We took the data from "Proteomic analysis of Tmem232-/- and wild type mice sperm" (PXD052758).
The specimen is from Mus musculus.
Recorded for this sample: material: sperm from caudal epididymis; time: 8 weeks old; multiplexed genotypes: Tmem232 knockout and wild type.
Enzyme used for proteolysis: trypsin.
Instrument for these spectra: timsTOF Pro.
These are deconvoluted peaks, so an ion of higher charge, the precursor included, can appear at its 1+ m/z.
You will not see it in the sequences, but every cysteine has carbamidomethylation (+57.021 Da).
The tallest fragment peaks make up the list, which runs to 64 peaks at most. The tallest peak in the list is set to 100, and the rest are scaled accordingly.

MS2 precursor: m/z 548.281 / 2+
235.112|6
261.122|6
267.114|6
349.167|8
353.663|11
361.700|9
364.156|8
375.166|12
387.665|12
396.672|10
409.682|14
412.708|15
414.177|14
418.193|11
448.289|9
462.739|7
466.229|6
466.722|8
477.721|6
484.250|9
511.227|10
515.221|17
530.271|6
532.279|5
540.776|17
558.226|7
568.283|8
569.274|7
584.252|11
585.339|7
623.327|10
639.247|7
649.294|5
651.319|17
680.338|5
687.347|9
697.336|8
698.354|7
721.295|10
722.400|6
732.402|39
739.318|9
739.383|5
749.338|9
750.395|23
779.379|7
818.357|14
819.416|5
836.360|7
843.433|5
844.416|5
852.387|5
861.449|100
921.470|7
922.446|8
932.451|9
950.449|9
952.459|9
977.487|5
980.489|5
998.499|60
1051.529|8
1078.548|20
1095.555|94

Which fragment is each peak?
585.34	y5
732.40	y6 +F
861.45	y7 +E
998.50	y8 +H
364.16	b3 +PHE
511.23	b4 +F
749.34	b6 +HT
375.17	b6++
836.36	b7 +S
843.43	y7-H2O
844.42	y7-NH3
980.49	y8-H2O
818.36	b7-H2O
409.68	b7-H2O++
466.23	b8-H2O++
1095.56	precursor
414.18	internal HEF
515.22	internal EFHT

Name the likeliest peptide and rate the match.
{"PHEFHTSIK": "secure, 99%"}

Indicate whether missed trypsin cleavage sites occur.
No, none.

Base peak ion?
The ion y7 gives the peak at m/z 861.449; it corresponds to the last 7 residues (EFHTSIK), charge 1+.

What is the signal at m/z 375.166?
Peak m/z 375.166 -> b6++: the first 6 residues (PHEFHT), charge 2+.